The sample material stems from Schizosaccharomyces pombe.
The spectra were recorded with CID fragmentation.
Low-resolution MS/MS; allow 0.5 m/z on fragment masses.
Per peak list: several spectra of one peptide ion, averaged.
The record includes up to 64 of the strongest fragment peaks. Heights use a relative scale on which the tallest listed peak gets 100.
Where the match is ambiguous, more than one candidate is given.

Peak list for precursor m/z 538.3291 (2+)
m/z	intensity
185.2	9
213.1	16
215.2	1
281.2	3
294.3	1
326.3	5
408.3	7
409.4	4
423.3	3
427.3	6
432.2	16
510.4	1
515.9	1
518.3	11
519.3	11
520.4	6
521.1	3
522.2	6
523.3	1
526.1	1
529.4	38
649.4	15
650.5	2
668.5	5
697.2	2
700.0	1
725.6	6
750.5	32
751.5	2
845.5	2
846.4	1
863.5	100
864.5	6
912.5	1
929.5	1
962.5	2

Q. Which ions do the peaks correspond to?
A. y3+ +NFK 408.3, y5+ +LQ 649.4, y6+ +T 750.5, y7+ +L 863.5, y7++ 432.2, b2+ +IV 213.1, b3+ +L 326.3, b4+ +T 427.3, b6+ +LQ 668.5, y4-H2O+ 518.3, y7-H2O+ 845.5, y7-H2O++ 423.3, a2+ 185.2, p-H2O++ 529.4, y6+ isotope 751.5, y7-H2O+ isotope 846.4, y7+ isotope 864.5

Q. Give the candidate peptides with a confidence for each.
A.
1) IVLTLQNFK - 0.99

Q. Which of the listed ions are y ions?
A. y3, y5, y6 and y7.